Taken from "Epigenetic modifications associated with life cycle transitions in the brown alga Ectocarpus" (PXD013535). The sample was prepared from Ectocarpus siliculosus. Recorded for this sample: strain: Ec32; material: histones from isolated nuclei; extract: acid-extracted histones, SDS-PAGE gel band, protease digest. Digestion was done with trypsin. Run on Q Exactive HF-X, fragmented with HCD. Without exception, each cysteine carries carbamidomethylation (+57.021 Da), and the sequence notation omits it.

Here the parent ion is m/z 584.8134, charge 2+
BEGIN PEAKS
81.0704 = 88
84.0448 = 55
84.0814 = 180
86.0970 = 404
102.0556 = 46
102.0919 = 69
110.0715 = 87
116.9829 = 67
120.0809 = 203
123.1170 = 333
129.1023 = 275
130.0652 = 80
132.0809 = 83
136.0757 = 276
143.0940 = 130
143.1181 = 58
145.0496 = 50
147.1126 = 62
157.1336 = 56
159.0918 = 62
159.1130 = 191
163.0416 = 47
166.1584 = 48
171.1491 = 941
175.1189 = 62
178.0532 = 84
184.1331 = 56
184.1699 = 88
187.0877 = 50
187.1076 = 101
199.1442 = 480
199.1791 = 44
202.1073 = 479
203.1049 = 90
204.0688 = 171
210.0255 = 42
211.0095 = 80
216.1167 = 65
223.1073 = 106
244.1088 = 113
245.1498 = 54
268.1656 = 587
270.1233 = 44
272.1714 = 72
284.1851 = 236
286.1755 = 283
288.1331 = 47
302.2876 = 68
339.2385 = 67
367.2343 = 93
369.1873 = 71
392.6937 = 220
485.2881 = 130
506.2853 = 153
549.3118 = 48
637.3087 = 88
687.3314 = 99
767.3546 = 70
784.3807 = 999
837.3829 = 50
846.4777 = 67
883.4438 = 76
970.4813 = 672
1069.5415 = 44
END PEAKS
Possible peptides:
  VVSVPSMFRF	very strong, 99%
Chemical formula: C55H85N13O13S; Monoisotopic mass: 1167.6111 Da; Precursor mass error: +1.0 ppm; Bonds covered: 5 of 9; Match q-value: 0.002; Taxon: Ectocarpus siliculosus; Precursor neutral mass: 1167.612 Da; Peptide ends: one end was not made by the enzyme; Order taken from the database: S6-F10
What each peak is: y6 (784.3807), a2 (171.1491), y8 (970.4813), b3-H2O (268.1656), b2 (199.1442), b3 (286.1755), y6(2+) (392.6937), imm F (120.0809), int. VS-CO (159.1130), int. VS (187.1076), y5 (687.3314), b4-H2O (367.2343), y7 (883.4438), y6-NH3 (767.3546), y9 (1069.5415)